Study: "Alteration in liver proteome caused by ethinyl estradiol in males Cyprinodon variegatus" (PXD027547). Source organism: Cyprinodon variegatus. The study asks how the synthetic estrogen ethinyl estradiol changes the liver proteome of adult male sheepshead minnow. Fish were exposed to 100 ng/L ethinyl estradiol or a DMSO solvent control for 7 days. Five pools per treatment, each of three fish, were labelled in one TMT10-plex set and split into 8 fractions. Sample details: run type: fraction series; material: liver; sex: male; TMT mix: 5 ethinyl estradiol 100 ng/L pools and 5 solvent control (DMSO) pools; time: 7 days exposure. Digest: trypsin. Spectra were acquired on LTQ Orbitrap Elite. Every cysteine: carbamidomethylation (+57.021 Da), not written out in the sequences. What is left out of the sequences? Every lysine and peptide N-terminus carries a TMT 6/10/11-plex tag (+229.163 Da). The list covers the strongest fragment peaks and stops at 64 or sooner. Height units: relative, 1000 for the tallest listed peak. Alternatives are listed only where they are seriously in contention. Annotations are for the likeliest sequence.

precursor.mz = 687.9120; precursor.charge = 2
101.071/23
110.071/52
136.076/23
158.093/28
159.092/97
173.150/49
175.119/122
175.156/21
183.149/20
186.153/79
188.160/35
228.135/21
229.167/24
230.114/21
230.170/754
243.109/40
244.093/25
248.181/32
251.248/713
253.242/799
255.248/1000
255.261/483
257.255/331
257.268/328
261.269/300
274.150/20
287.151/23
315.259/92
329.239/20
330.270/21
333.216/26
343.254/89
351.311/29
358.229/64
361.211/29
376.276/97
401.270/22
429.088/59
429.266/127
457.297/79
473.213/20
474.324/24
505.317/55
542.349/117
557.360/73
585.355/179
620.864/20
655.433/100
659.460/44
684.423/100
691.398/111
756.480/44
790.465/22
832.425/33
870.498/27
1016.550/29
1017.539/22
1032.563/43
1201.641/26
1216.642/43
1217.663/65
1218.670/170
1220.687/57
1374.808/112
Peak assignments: 101.07 imm Q | 159.09 imm W | 230.17 whole tag | 315.26 a1+ | 343.25 b1+ | 376.28 y1+ | 457.30 b2+ | 505.32 y2+ | 557.36 a3+ | 585.36 b3+ | 684.42 b4+ | 691.40 y3+ | 790.47 y4+ | 870.50 b5+ | 1032.56 y6+ | 1374.81 prec+
Interpretation: LNQVWEK
Confidence: highly likely, 90%
Close rivals: none
Modifications: only the fixed ones
Precursor error: +1.6 ppm
Explained intensity: 25%
Cleavages seen: 6 of 6
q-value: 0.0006
Protein match: Low density lipoprotein receptor-related protein associated protein 1 (A0A3Q2E5P7)
Probably co-isolated: QAILTQWER [z=2] - 175.12 y1+ | 429.27 b2+ | 542.35 b3+ | 655.43 b4+ | 756.48 b5+ | 832.43 y6+ | 1016.55 y8+